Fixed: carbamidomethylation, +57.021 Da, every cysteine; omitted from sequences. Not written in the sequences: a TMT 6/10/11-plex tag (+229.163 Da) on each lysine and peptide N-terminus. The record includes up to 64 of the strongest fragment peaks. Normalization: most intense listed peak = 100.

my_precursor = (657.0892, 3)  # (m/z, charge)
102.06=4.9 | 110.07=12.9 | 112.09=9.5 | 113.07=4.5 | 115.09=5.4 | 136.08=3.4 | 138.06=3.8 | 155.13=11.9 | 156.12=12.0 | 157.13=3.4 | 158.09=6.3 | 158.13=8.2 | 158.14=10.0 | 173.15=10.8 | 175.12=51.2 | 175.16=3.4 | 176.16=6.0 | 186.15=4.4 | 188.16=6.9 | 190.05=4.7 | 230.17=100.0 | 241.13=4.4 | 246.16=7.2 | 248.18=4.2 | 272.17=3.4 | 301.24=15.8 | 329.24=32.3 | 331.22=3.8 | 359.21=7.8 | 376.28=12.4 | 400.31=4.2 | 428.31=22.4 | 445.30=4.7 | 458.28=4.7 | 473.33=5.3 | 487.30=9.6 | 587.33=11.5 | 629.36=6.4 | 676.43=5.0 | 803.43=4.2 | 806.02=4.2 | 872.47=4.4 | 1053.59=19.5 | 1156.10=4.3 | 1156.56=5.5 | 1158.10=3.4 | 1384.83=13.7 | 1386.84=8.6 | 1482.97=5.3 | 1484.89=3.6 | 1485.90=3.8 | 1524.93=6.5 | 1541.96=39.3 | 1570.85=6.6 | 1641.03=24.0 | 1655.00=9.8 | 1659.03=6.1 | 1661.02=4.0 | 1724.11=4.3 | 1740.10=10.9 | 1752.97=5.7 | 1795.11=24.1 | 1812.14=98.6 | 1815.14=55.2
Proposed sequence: VVPKGKGEQIAR, probability 99%
Modifications: only the fixed ones | Chemical formula: C80[13C]12H160N21[15N]3O22 | Precursor error: +0.3 ppm | Intensity explained: 42% | Cleavages seen: 6 of 11 | From protein: Ras-related protein Rab-10 (RAB10, P61026) | Precursor neutral mass: 1968.246 Da | Residues whose order the peaks leave open: P3-E8
Annotated peaks: 175.12 -> y1, 246.16 -> y2, 487.30 -> y4, 1541.96 -> y10, 1641.03 -> y11, 329.24 -> b1, 428.31 -> b2, 1482.97 -> b8, 806.02 -> b9^2, 1724.11 -> b10, 158.09 -> y1-17, 1524.93 -> y10-17, 301.24 -> a1, 400.31 -> a2, 102.06 -> Imm-E, 112.09 -> Imm-R-17, 230.17 -> whole tag

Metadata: organism=Homo sapiens. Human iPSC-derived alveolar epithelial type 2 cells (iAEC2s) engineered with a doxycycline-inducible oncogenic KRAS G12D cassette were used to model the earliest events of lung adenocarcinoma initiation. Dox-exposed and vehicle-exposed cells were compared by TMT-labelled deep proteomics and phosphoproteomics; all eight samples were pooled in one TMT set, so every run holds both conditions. The sample: strain: iPSC line with NKX2-1 GFP and SFTPC tdTomato reporters; material: iPSC-derived alveolar epithelial type 2 cells; genotype: doxycycline-inducible KRAS G12D in AAVS1; extract: whole proteome; tmt mix: doxycycline vs vehicle. The protein sample was treated with trypsin for digestion. MS/MS acquired on Q Exactive HF-X. The software merged each recognised isotope cluster into one peak at charge 1.